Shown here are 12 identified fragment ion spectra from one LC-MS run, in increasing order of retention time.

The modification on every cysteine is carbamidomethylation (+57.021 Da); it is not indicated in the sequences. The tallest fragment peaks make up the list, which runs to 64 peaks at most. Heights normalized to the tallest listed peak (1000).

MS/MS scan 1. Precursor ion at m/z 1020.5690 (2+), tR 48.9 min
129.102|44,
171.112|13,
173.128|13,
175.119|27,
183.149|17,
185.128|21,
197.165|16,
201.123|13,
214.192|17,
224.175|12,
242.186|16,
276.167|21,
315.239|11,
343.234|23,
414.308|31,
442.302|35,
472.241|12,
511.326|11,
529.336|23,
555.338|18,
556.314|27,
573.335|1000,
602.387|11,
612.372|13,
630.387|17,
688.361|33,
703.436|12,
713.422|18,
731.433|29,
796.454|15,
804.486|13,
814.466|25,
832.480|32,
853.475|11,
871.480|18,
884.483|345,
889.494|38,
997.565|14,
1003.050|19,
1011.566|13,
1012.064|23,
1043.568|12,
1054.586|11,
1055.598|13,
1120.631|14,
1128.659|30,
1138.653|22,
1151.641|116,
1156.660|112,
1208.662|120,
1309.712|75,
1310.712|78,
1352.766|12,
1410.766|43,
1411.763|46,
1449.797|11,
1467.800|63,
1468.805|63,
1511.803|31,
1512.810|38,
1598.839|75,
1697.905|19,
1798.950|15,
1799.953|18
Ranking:
1) KITVSTTTGPGIPVDPSITR, probability 99%
Mods: none
Matched intensity: 94%
Protein: Large ribosomal subunit protein uL1 (rplA, P9WHC7)
Labelled peaks: 171.112 is int GI, 173.128 is int TV-CO, 175.119 is y1, 201.123 is int TV, 214.192 is a2, 224.175 is b2-H2O, 242.186 is b2, 276.167 is y2, 315.239 is a3, 343.234 is b3, 414.308 is a4, 442.302 is b4, 511.326 is b5-H2O, 529.336 is b5, 556.314 is y5-NH3, 573.335 is y5, 602.387 is a6, 612.372 is b6-H2O, 630.387 is b6, 688.361 is y6, 703.436 is a7, 713.422 is b7-H2O, 731.433 is b7, 804.486 is a8, 814.466 is b8-H2O, 832.480 is b8, 871.480 is b9-H2O, 884.483 is y8, 889.494 is b9, 997.565 is y9, 1011.566 is parent-H2O^2+, 1012.064 is parent-NH3^2+, 1043.568 is b11, 1054.586 is y10, 1055.598 is y10 M+1, 1128.659 is a12, 1138.653 is b12-H2O, 1151.641 is y11, 1156.660 is b12, 1208.662 is y12, 1309.712 is y13, 1310.712 is y13 M+1, 1352.766 is b14, 1410.766 is y14, 1411.763 is y14 M+1, 1449.797 is b15-H2O, 1467.800 is b15, 1468.805 is b15 M+1, 1511.803 is y15, 1512.810 is y15 M+1, 1598.839 is y16, 1697.905 is y17, 1798.950 is y18, 1799.953 is y18 M+1

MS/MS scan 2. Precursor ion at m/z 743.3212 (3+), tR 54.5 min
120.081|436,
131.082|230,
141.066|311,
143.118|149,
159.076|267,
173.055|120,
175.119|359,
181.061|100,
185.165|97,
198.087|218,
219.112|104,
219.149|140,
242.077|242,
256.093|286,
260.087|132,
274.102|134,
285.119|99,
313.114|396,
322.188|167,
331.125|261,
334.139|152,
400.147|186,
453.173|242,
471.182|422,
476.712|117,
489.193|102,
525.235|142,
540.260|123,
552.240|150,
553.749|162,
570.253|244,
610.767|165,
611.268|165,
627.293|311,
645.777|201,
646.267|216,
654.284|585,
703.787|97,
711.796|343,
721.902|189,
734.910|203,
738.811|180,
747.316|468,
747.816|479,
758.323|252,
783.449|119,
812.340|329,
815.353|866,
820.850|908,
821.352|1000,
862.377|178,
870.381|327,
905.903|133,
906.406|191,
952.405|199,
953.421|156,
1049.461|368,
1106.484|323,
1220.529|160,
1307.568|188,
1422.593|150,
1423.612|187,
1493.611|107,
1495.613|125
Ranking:
1) GTDGSAVFADSNGPHGMSSMFR, probability 99%
Mods: none
Matched intensity: 87%
Protein: Glutamine synthetase (glnA4, A0A045IFV7)
Labelled peaks: 120.081 is F immonium, 131.082 is a2, 141.066 is b2-H2O, 159.076 is b2, 173.055 is int DG, 175.119 is y1, 219.112 is int FA, 242.077 is int DGS-H2O, 256.093 is b3-H2O, 260.087 is int DGS, 274.102 is b3, 313.114 is b4-H2O, 322.188 is y2, 331.125 is b4, 334.139 is int FAD, 400.147 is b5-H2O, 453.173 is int SSMF, 471.182 is b6-H2O, 476.712 is y8^2+, 489.193 is b6, 525.235 is y9^2+, 540.260 is y4, 553.749 is y10^2+, 570.253 is b7-H2O, 610.767 is y11^2+, 611.268 is y11^2+ M+1, 627.293 is y5, 645.777 is y12-NH3^2+, 654.284 is y12^2+, 711.796 is y13^2+, 738.811 is y14-NH3^2+, 747.316 is y14^2+, 747.816 is y14^2+ M+1, 758.323 is y6, 812.340 is y15-NH3^2+, 815.353 is y7, 820.850 is y15^2+, 821.352 is y15^2+ M+1, 870.381 is y16^2+, 905.903 is y17^2+, 906.406 is y17^2+ M+1, 952.405 is y8, 953.421 is y8 M+1, 1049.461 is y9, 1106.484 is y10, 1220.529 is y11, 1307.568 is y12, 1422.593 is y13, 1423.612 is y13 M+1, 1493.611 is y14

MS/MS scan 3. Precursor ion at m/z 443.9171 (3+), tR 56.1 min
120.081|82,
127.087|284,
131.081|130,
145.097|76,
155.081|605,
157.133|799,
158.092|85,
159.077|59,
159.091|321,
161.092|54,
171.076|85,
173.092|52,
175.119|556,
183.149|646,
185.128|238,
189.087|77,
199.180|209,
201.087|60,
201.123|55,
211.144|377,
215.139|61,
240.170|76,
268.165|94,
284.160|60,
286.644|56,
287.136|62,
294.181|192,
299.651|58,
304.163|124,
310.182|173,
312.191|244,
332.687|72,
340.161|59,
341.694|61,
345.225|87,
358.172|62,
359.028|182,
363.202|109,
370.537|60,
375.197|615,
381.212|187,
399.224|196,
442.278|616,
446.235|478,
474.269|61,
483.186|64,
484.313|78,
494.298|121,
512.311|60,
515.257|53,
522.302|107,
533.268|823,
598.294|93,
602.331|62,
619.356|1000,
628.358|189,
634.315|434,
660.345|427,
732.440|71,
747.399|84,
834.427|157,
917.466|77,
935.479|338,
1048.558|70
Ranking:
1) ALPLTSLTSAAER, probability 99%
Mods: none
Matched intensity: 44%
Protein: PPE family protein PPE18 (PPE18, L7N675)
Labelled peaks: 157.133 is a2, 158.092 is y1-NH3, 175.119 is y1, 185.128 is b2, 287.136 is y2-NH3, 294.181 is int PLT-H2O, 304.163 is y2, 312.191 is int PLT, 358.172 is y3-NH3, 375.197 is y3, 399.224 is int PLTS, 446.235 is y4, 512.311 is int PLTSL, 515.257 is y5-H2O, 533.268 is y5, 634.315 is y6, 747.399 is y7, 834.427 is y8, 917.466 is y9-H2O, 935.479 is y9, 1048.558 is y10
Another precursor seems to contribute: SGLWPGLR/2 at m/z 443.25, with 345.225 is y3, 442.278 is y4, 598.294 is b6, 628.358 is y5

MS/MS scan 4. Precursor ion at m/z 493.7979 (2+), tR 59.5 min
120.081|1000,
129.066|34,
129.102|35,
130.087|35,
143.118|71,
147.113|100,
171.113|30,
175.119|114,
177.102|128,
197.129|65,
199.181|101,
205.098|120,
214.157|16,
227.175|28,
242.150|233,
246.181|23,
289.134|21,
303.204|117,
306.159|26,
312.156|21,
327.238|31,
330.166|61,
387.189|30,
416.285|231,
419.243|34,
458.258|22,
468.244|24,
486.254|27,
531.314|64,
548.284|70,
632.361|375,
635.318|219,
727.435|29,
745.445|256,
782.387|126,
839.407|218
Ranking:
1) AGLLTDLGVK, probability 99%
Mods: none
Matched intensity: 40%
Protein: Glutamate synthase [NADPH] small chain (gltD, P9WN19)
Labelled peaks: 129.066 is b2, 129.102 is y1-H2O, 130.087 is y1-NH3, 147.113 is y1, 214.157 is a3, 242.150 is b3, 246.181 is y2, 303.204 is y3, 312.156 is int LTD-H2O, 330.166 is int LTD, 387.189 is int TDLG, 416.285 is y4, 531.314 is y5, 632.361 is y6, 727.435 is y7-H2O, 745.445 is y7
Another precursor seems to contribute: FGFSEIMR/2 at m/z 493.74, with 175.119 is y1, 205.098 is b2, 306.159 is y2, 419.243 is y3, 548.284 is y4, 635.318 is y5, 782.387 is y6, 839.407 is y7

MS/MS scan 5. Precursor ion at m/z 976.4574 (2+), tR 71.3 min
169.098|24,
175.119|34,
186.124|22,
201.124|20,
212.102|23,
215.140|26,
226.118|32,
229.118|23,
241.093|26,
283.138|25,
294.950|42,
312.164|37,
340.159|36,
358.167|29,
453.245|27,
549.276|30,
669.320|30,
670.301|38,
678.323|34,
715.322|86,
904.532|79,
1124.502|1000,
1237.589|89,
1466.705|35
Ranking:
1) GGGSVEDLLPFSDETLCR, probability 90%
Mods: only the fixed ones
Matched intensity: 78%
Protein: Exodeoxyribonuclease 7 large subunit (xseA, P9WF31)
Labelled peaks: 175.119 is y1, 201.124 is int VE-CO, 215.140 is int TL, 229.118 is int VE, 241.093 is b4-H2O, 340.159 is b5-H2O, 358.167 is b5, 549.276 is y4, 678.323 is y5, 715.322 is b8, 1124.502 is y9, 1237.589 is y10

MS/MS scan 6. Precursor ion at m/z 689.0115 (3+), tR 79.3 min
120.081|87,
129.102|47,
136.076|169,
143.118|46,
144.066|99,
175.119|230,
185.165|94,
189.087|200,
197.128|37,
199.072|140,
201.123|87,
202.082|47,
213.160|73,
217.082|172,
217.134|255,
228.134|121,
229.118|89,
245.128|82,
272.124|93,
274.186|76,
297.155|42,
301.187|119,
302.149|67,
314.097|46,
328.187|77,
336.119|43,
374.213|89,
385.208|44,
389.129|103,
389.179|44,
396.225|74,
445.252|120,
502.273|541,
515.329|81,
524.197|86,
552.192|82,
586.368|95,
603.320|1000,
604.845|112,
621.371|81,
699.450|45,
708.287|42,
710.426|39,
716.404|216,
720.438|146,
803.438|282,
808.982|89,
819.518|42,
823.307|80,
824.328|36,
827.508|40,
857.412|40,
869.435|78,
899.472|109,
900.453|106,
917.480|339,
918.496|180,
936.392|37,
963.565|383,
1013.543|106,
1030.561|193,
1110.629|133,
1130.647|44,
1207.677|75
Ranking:
1) DTDGYGVDIVLNSLTGAAQR, probability 99%
Mods: none
Matched intensity: 67%
Protein: Mycocerosate synthase (mas, A0ABD4Q2W2)
Labelled peaks: 136.076 is Y immonium, 175.119 is y1, 185.165 is int IV-CO, 189.087 is a2, 199.072 is b2-H2O, 201.123 is int SL, 202.082 is int NS, 213.160 is int IV, 217.082 is b2, 228.134 is int LN, 229.118 is int DI, 272.124 is int GVD, 314.097 is b3-H2O, 328.187 is int VDI, 336.119 is int DGY, 374.213 is y3, 385.208 is int GVDI, 389.129 is b4, 445.252 is y4, 502.273 is y5, 524.197 is a5, 552.192 is b5, 603.320 is y6, 708.287 is b7, 716.404 is y7, 803.438 is y8, 823.307 is b8, 899.472 is y9-H2O, 900.453 is y9-NH3, 917.480 is y9, 918.496 is y9 M+1, 936.392 is b9, 1013.543 is y10-NH3, 1030.561 is y10

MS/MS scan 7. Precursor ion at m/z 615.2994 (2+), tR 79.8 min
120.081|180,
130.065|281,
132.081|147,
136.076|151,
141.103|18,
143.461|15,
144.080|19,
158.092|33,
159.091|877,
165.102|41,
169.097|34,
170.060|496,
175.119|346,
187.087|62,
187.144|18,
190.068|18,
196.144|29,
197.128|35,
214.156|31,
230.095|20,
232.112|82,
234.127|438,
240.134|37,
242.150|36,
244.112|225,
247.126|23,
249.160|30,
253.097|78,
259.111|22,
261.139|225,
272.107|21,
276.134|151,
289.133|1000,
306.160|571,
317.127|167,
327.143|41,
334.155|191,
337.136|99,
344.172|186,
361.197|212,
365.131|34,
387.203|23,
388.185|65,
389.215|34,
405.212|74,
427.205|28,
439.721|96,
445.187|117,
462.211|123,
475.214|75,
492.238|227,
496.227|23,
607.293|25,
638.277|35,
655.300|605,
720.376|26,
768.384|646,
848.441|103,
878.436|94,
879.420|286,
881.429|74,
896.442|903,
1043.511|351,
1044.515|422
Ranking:
1) WFQLYMWR, probability 99%
Mods: none
Matched intensity: 61%
Protein: Putative L-lactate dehydrogenase (lldD, P9WND5)
Labelled peaks: 120.081 is F immonium, 136.076 is Y immonium, 158.092 is y1-NH3, 159.091 is W immonium, 175.119 is y1, 214.156 is int QL-CO, 242.150 is int QL, 276.134 is int FQ, 306.160 is a2, 334.155 is b2, 344.172 is y2-NH3, 361.197 is y2, 389.215 is int FQL, 405.212 is int QLY, 445.187 is b3-NH3, 462.211 is b3, 475.214 is y3-NH3, 492.238 is y3, 638.277 is y4-NH3, 655.300 is y4, 768.384 is y5, 879.420 is y6-NH3, 896.442 is y6, 1043.511 is y7, 1044.515 is y7 M+1

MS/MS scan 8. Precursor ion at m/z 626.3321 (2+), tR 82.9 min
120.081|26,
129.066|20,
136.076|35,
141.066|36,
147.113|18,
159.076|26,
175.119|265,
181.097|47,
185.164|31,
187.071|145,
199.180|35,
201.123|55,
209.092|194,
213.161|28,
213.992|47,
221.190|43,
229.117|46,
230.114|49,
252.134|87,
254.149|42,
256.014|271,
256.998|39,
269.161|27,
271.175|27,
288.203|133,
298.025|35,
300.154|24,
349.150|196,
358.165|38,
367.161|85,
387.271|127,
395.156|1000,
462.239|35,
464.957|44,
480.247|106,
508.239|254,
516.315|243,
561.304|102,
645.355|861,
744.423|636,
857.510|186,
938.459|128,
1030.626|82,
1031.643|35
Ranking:
1) (-17.03)-QPADLVEEVLR, probability 99%
Mods: cyclisation to pyroglutamate on the N-terminus
Matched intensity: 78%
Protein: Phenylalanine--tRNA ligase beta subunit (pheT, P9WFU1)
Labelled peaks: 159.076 is int AD-CO, 175.119 is y1, 181.097 is a2, 185.164 is int LV-CO, 187.071 is int AD, 201.123 is int DL-CO, 209.092 is b2, 213.161 is int LV, 229.117 is int DL, 252.134 is a3, 271.175 is y2-NH3, 288.203 is y2, 300.154 is int ADL, 358.165 is int VEE, 367.161 is a4, 387.271 is y3, 395.156 is b4, 480.247 is a5, 508.239 is b5, 516.315 is y4, 645.355 is y5, 744.423 is y6, 857.510 is y7

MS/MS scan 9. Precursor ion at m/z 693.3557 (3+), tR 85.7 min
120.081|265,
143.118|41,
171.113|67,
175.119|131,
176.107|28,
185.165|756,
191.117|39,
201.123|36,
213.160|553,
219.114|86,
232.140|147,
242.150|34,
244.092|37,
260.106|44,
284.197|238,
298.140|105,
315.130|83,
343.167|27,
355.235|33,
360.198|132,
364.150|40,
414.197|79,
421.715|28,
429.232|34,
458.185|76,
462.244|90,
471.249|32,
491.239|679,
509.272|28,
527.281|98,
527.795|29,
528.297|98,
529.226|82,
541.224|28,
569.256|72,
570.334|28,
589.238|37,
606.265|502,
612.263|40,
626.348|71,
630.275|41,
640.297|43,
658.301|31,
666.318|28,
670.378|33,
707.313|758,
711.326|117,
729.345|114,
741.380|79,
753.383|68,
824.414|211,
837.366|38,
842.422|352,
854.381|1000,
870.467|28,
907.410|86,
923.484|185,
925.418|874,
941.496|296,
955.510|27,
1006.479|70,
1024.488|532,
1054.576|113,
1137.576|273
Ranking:
1) LVAAGDVDTVIVAFTDMQGR, probability 99%
Mods: none
Matched intensity: 86%
Protein: Glutamine synthetase (glnA4, A0A045IFV7)
Labelled peaks: 120.081 is F immonium, 143.118 is int VA-CO, 171.113 is int VA, 175.119 is y1, 185.165 is a2, 191.117 is int AF-CO, 201.123 is int TV, 213.160 is b2, 219.114 is int AF, 232.140 is y2, 242.150 is int VAA, 244.092 is int AGD, 260.106 is int MQ, 284.197 is b3, 315.130 is int AAGD, 355.235 is b4, 360.198 is y3, 364.150 is int FTD, 429.232 is int DTVI, 491.239 is y4, 509.272 is b6-H2O, 527.281 is b6, 589.238 is y5-NH3, 606.265 is y5, 626.348 is b7, 707.313 is y6, 741.380 is b8, 824.414 is b9-H2O, 842.422 is b9, 854.381 is y7, 907.410 is y8-H2O, 923.484 is b10-H2O, 925.418 is y8, 941.496 is b10, 1006.479 is y9-H2O, 1024.488 is y9, 1054.576 is b11, 1137.576 is y10

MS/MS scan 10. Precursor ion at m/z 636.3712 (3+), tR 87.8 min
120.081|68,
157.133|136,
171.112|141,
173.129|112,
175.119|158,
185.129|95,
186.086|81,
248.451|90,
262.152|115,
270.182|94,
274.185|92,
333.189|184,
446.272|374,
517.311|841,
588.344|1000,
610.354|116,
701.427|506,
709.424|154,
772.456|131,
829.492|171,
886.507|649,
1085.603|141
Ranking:
1) IGVPSALALGAAGGALAALASR, probability 99%
Mods: none
Matched intensity: 91%
Protein: Phosphoserine phosphatase SerB1 (serB1, P9WGJ3)
Labelled peaks: 157.133 is int AL-CO, 171.112 is b2, 175.119 is y1, 185.129 is int AL, 186.086 is int AGG, 262.152 is y2, 270.182 is b3, 333.189 is y3, 446.272 is y4, 517.311 is y5, 588.344 is y6, 701.427 is y7, 709.424 is b8, 772.456 is y8, 829.492 is y9, 886.507 is y10, 1085.603 is y13

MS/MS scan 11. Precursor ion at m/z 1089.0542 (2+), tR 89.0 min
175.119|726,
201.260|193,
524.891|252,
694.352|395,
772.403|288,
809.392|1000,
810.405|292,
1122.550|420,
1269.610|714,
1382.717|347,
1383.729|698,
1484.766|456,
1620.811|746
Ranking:
1) DKDVVHTLFAEIGPFFADR, probability 90%
Mods: none
Matched intensity: 71%
Protein: Large ribosomal subunit protein bL17 (rplQ, P9WHD3)
Labelled peaks: 175.119 is y1, 694.352 is b6, 809.392 is y7, 810.405 is y7 M+1, 1122.550 is y10, 1269.610 is y11, 1382.717 is y12, 1620.811 is y14

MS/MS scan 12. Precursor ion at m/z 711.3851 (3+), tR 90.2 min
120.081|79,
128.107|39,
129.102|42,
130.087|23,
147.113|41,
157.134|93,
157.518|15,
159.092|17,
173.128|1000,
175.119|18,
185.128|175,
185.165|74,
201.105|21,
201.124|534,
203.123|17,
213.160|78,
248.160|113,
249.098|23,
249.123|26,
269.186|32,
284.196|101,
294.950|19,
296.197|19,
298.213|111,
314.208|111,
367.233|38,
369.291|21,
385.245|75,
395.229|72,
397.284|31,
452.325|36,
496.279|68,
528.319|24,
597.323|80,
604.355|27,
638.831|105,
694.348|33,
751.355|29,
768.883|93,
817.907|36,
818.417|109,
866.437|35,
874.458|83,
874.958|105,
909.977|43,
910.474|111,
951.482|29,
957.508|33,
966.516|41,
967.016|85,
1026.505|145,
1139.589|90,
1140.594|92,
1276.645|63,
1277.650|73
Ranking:
1) TVIALVMQHLDNSITTFTK, probability 99%
Mods: none
Matched intensity: 85%
Protein: Cholesterol oxidase (choD, P9WMV9)
Labelled peaks: 120.081 is F immonium, 129.102 is y1-H2O, 130.087 is y1-NH3, 147.113 is y1, 157.134 is int IA-CO, 173.128 is a2, 185.128 is int IA, 185.165 is int VI-CO, 201.124 is b2, 213.160 is int VI, 248.160 is y2, 249.123 is int TF, 284.196 is int VIA, 296.197 is b3-H2O, 298.213 is int IAL, 314.208 is b3, 367.233 is b4-H2O, 385.245 is b4, 395.229 is y3, 397.284 is int VIAL, 496.279 is y4, 597.323 is y5, 638.831 is y11^2+, 694.348 is y12-NH3^2+, 817.907 is y14^2+, 874.458 is y15^2+, 874.958 is y15^2+ M+1, 909.977 is y16^2+, 957.508 is y17-H2O^2+, 966.516 is y17^2+, 967.016 is y17^2+ M+1, 1026.505 is y9, 1139.589 is y10, 1140.594 is y10 M+1, 1276.645 is y11, 1277.650 is y11 M+1

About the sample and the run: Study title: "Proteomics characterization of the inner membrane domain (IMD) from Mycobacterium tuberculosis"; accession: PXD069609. organism=Mycobacterium tuberculosis TBR27. Membrane domains of Mycobacterium tuberculosis were separated by sucrose density gradient into the inner membrane domain (IMD) and the conventional plasma membrane-cell wall fraction (PM-CW). Proteomes were compared in biological triplicates. A separate IP experiment used PyrD-HA to purify IMD vesicles, with wild-type as negative control. Experimental condition: material: inner membrane domain fraction; medium: Middlebrook 7H9 with OADC. The digesting enzyme was trypsin. Instrument of acquisition: Q Exactive.